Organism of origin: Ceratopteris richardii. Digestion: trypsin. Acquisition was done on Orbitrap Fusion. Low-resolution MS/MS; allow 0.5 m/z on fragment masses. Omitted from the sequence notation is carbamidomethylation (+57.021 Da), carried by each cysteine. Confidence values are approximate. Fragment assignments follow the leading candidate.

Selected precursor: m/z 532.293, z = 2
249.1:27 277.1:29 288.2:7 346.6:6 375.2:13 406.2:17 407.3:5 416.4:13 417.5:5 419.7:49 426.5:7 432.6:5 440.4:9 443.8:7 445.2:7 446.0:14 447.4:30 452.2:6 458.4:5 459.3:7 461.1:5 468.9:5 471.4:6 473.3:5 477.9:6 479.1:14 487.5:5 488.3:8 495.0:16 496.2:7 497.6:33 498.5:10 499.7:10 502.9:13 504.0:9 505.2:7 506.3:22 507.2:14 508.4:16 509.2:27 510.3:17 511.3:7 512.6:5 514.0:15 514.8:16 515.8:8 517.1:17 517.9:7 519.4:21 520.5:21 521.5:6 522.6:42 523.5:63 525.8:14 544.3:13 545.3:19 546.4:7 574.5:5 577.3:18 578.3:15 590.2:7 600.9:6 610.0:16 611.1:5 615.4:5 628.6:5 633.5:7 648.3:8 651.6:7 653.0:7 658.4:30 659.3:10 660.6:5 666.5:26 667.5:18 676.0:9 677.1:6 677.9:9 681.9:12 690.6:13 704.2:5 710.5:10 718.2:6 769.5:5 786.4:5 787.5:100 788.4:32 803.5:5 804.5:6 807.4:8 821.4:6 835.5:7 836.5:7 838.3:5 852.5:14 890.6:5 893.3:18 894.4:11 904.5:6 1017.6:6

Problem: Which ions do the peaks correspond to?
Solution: y2 +LR = 288.2, y3 +Q = 416.4, y4 +E = 545.3, y5 +L = 658.4, y6 +E = 787.5, b2 +YL = 277.1, b3 +E = 406.2, b4 +L = 519.4, b5 +E = 648.3, y6-H2O = 769.5, a2 = 249.1, prec-H2O(2+) = 523.5, b3 M+1 = 407.3, y3 M+1 = 417.5, y4 M+1 = 546.4, y5 M+1 = 659.3, y6 M+1 = 788.4

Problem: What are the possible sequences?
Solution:
* YLELEQLR (confidence 99%)